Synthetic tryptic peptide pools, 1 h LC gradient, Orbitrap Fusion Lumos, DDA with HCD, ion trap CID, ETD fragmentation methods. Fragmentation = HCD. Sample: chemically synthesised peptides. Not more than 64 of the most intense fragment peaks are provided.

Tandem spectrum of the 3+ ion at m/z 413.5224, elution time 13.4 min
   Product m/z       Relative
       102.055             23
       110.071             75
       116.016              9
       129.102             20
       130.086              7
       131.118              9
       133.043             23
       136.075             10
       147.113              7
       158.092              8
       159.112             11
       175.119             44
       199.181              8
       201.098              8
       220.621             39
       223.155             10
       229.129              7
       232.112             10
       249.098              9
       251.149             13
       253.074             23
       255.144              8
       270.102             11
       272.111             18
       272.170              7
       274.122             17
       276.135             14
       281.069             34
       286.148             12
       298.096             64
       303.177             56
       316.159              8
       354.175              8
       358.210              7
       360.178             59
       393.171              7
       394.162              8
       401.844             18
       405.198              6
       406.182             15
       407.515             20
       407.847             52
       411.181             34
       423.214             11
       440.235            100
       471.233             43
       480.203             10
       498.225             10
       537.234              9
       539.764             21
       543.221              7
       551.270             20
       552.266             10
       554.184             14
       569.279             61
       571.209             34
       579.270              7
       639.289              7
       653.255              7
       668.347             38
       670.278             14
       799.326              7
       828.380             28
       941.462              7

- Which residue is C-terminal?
  Arginine, i.e. R.

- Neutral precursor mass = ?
  Taking the proton mass 1.00728 off the m/z and then multiplying by 3 gives 1237.545 Da.

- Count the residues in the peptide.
  Residues: 9.

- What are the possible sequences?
  C(cam)HLC(cam)VEHQR
Estimated confidence: almost certain, 99%

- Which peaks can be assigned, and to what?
  Imm-E at 102.055 | Imm-H at 110.071 | a(1) at 133.043 | y(1)-NH3 at 158.092 | y(1) at 175.119 | y(3)(2+) at 220.621 | internal HL-CO at 223.155 | internal HL at 251.149 | a(2) at 270.102 | internal LC(cam) at 274.122 | y(4)-H2O(2+) at 276.135 | y(2)-NH3 at 286.148 | b(2) at 298.096 | y(2) at 303.177 | y(8)(3+) at 360.178 | b(3)-H2O at 393.171 | y(6)-NH3(2+) at 406.182 | precursor-H2O(3+) at 407.515 | precursor-NH3(3+) at 407.847 | b(3) at 411.181 | y(3)-NH3 at 423.214 | y(3) at 440.235 | y(7)(2+) at 471.233 | y(8)(2+) at 539.764 | a(4) at 543.221 | y(4)-H2O at 551.270 | y(4)-H2O M+1 at 552.266 | y(4) at 569.279 | b(4) at 571.209 | y(5) at 668.347 | b(5) at 670.278 | b(6) at 799.326 | y(6) at 828.380 | y(7) at 941.462